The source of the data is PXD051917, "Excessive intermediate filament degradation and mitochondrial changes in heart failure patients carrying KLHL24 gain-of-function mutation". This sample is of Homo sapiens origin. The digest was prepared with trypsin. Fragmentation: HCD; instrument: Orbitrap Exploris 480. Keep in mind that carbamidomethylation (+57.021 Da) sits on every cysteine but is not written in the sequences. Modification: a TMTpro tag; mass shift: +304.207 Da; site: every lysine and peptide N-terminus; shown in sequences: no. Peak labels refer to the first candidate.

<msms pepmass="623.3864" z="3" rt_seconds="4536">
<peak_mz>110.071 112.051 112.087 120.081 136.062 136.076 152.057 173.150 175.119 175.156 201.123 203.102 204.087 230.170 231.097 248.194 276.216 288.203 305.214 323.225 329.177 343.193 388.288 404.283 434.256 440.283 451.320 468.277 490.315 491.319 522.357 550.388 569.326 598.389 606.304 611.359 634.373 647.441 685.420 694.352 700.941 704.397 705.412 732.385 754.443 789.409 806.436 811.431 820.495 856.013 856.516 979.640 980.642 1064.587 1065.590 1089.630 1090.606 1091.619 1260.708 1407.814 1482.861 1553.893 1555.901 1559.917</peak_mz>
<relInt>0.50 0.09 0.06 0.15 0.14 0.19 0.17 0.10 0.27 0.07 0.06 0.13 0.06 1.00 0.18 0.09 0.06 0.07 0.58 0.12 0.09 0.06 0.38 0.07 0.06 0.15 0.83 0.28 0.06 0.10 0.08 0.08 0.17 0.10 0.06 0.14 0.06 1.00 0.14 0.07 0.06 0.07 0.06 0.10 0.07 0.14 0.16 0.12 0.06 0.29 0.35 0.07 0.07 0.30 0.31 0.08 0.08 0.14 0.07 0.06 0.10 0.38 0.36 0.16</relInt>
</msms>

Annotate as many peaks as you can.
451.320 [y1 +K]; 550.388 [y2 +V]; 647.441 [y3 +P]; 700.941 [y7++]; 468.277 [b1 +Y]; 569.326 [b2 +T]; 732.385 [b3 +Y]; 789.409 [b4 +G]; 611.359 [b5++ +K]; 440.283 [a1]; 704.397 [a3]; 754.443 [TYGK internal]; 136.076 [immonium Y]; 305.214 [intact tag]

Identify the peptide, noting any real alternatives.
{"YTYGKPVK": "almost certain, 99%"}

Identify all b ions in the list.
b1, b2, b3, b4 and b5.

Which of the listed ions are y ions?
y1, y2, y3 and y7.

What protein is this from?
CD109 antigen (CD109, Q6YHK3), residues 254 to 261.

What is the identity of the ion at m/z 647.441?
At m/z 647.441: y3, corresponding to the last 3 residues (PVK), charge 1+.